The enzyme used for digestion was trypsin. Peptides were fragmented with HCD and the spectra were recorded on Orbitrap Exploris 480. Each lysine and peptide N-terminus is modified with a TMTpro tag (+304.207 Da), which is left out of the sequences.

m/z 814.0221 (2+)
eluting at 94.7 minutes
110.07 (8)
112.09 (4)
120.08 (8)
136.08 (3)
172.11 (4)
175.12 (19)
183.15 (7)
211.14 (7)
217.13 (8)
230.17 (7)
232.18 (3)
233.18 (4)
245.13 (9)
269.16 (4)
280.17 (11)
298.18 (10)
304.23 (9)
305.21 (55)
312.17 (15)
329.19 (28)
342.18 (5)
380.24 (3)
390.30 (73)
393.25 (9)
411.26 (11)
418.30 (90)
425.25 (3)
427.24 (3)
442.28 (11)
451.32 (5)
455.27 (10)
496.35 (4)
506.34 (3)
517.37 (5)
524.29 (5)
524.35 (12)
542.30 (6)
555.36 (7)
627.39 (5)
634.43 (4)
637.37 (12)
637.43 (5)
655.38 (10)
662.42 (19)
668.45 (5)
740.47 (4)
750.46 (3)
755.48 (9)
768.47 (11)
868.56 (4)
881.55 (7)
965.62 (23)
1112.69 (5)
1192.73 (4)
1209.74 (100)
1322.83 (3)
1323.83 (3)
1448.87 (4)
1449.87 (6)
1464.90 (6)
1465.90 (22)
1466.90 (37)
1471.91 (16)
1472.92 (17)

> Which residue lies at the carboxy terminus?
R = arginine.

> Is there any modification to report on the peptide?
No reportable modification.

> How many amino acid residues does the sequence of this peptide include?
12 amino acid residues.

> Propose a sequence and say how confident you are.
IPFPLSLILPGR, probability 99%

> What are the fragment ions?
175.12,y1
329.19,y3
442.28,y4
555.36,y5
668.45,y6
755.48,y7
868.56,y8
965.62,y9
1112.69,y10
1209.74,y11
418.30,b1
662.42,b3
312.17,y3-NH3
425.25,y4-NH3
390.30,a1
634.43,a3
183.15,internal-PL-CO
211.14,internal-PL
217.13,internal-PF-CO
245.13,internal-PF
280.17,internal-PLS-H2O
298.18,internal-PLS
342.18,internal-PFP
411.26,internal-PLSL
455.27,internal-PFPL
524.35,internal-PLSLI
542.30,internal-PFPLS
637.43,internal-PLSLIL
655.38,internal-PFPLSL
112.09,immonium R-NH3
120.08,immonium F
305.21,cleaved tag

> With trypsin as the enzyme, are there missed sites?
No.

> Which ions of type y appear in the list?
y1, y3, y4, y5, y6, y7, y8, y9, y10 and y11.